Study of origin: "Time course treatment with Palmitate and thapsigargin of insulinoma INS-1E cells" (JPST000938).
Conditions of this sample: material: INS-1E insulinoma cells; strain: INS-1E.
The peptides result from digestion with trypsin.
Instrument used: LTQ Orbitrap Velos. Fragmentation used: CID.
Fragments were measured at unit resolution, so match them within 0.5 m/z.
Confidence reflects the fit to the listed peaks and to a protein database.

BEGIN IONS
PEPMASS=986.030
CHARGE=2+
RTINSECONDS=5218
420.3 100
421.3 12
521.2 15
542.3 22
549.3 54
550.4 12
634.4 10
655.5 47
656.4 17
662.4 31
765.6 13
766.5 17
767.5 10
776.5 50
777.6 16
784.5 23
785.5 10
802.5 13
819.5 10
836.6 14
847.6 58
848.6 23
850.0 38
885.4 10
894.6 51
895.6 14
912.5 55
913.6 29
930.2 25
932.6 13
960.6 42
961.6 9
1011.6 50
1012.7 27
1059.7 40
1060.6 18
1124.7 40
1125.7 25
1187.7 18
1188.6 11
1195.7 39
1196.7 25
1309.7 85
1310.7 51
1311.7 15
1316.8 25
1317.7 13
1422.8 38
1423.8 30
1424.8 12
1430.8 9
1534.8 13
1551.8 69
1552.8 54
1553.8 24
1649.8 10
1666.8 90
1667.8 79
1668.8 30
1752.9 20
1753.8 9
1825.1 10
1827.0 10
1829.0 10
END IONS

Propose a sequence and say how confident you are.
[iTRAQ8plex]-DEINALVQELGFYR (secure)

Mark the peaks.
420.3 → b(1)
421.3 → b(1)+i
521.2 → a(2)
542.3 → y(4)
549.3 → b(2)
550.4 → b(2)+i
634.4 → a(3)
655.5 → y(5)
656.4 → y(5)+i
662.4 → b(3)
766.5 → y(6)-18
767.5 → y(6)-18+i
776.5 → b(4) or y(13)^2
784.5 → y(6)
785.5 → y(6)+i
819.5 → a(5)
847.6 → b(5)
848.6 → b(5)+i
912.5 → y(7)
913.6 → y(7)+i
932.6 → a(6)
960.6 → b(6)
961.6 → b(6)+i
1011.6 → y(8)
1012.7 → y(8)+i
1059.7 → b(7)
1060.6 → b(7)+i
1124.7 → y(9)
1125.7 → y(9)+i
1187.7 → b(8)
1188.6 → b(8)+i
1195.7 → y(10)
1196.7 → y(10)+i
1309.7 → y(11)
1310.7 → y(11)+i
1316.8 → b(9)
1317.7 → b(9)+i
1422.8 → y(12)
1423.8 → y(12)+i
1534.8 → y(13)-17
1551.8 → y(13)
1552.8 → y(13)+i

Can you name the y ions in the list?
y4, y5, y6, y7, y8, y9, y10, y11, y12 and y13.